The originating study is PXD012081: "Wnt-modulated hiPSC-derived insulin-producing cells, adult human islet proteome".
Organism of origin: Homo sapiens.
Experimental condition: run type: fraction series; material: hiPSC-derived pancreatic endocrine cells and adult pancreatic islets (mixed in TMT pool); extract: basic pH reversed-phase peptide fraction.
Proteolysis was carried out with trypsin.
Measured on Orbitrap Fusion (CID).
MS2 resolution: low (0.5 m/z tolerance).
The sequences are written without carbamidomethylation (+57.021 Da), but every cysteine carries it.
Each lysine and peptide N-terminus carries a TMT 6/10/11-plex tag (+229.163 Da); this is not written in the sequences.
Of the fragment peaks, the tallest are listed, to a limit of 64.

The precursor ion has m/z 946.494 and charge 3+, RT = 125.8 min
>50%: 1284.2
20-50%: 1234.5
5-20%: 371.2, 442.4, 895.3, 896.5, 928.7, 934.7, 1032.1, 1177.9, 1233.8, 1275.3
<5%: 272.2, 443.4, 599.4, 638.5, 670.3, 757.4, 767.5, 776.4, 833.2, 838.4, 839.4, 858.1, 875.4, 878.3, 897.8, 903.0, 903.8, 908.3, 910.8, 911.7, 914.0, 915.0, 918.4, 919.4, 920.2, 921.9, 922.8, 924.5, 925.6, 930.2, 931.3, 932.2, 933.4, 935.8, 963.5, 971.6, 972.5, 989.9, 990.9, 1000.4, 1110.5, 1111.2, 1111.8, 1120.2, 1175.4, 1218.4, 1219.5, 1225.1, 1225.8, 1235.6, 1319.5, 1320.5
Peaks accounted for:
m/z 272.2: y2 +PR
m/z 371.2: y3 +V
m/z 599.4: y5 +DL
m/z 757.4: y7 +SA
m/z 442.4: b2 +IV
m/z 638.5: b4 +PV
m/z 767.5: b5 +E
m/z 1234.5: b23^2+
m/z 443.4: b2 isotope
Matches:
* IVPVEAGPPETGATNSETTSADLVPR (confident)
Intensity explained: 19%
Backbone bonds with an ion: 7 of 25
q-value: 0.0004
Source protein: Zinc finger protein ZFAT (ZFAT, Q9P243)
Protein positions: 216-241
Species: Homo sapiens
Residues whose order the peaks leave open: I1-V2, P3-V4, A6-T19, S20-A21, D22-L23, P25-R26